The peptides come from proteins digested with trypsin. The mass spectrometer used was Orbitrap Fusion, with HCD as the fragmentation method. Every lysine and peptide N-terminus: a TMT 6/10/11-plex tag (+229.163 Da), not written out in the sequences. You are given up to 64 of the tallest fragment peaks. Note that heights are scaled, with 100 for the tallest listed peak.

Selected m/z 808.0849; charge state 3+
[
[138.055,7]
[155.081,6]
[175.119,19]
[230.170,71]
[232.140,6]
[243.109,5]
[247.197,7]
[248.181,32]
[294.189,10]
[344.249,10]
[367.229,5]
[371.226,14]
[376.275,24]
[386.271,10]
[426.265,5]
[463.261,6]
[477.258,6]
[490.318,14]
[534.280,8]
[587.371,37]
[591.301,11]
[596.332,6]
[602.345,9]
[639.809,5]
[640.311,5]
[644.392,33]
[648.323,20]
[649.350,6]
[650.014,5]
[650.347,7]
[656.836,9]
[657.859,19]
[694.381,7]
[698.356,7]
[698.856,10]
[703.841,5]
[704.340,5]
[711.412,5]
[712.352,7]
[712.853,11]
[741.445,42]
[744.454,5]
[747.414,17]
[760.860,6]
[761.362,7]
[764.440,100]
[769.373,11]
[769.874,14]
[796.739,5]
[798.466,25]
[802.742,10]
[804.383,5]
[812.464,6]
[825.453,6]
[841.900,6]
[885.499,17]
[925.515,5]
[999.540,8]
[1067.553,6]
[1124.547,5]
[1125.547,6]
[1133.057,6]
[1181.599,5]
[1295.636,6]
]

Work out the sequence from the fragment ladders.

Precursor m/z 808.0849 at 3+ works out to 2421.233 Da neutral mass.

y series, reading in from the C-terminus, initial value water plus a proton (19.018):
y1 376.275: +357.257 = K(+229.16)
y2 490.318: +114.043 = N
y3 587.371: +97.053 = P
y4 644.392: +57.021 = G
y5 741.445: +97.053 = P
y6 798.466: +57.021 = G
y7 885.499: +87.033 = S
y8 999.540: +114.041 = N
From: last y ion; to: whole peptide (MH+); difference: 1422.70 = a gap, not read here

b ladder as read from the N-terminus, with a proton (1.007) as the base:
b1 386.271: +385.264 = R with the terminal +229.16
b(n) 711.412: +325.141 = a gap, not read here
b(n) 825.453: +114.041 = N
b(n) 1067.553: +242.100 = perhaps N + Q (order unknown)
b(n) 1181.599: +114.046 = N
b(n) 1295.636: +114.037 = N

Across the two ladders, b 1295.636 to the complement of y 999.540: 128.07 = Q

So far the sequence reads R[325.141 Da]N[242.100 Da]NNQNSGPGPNK, with masses in place of the unread parts.

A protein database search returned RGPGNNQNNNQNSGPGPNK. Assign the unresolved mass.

GPGN weighs 325.139, for the gap of 325.141.
QN weighs 242.102, for the gap of 242.100.
Whole peptide: calculated 2421.226 Da, measured 2421.233.

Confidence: 99%
Matched peaks: internal-GP at 155.081 | whole tag at 230.170 | internal-NQ at 243.109 | y3^2+ at 294.189 | y5^2+ at 371.226 | y1 at 376.275 | b1 at 386.271 | b2-NH3 at 426.265 | b7^2+ at 477.258 | y2 at 490.318 | b8^2+ at 534.280 | y3 at 587.371 | b9^2+ at 591.301 | b10-NH3^2+ at 639.809 | b10-NH3^2+ iso1 at 640.311 | y4 at 644.392 | b10^2+ at 648.323 | b5-NH3 at 694.381 | b11-NH3^2+ at 703.841 | b11-NH3^2+ iso1 at 704.340 | b5 at 711.412 | b11^2+ at 712.352 | b11^2+ iso1 at 712.853 | y5 at 741.445 | b12-NH3^2+ at 760.860 | b12-NH3^2+ iso1 at 761.362 | b12^2+ at 769.373 | b12^2+ iso1 at 769.874 | y6 at 798.466 | b13-NH3^2+ at 804.383 | b6 at 825.453 | y7 at 885.499 | y8 at 999.540 | b8 at 1067.553 | b9 at 1181.599 | b10 at 1295.636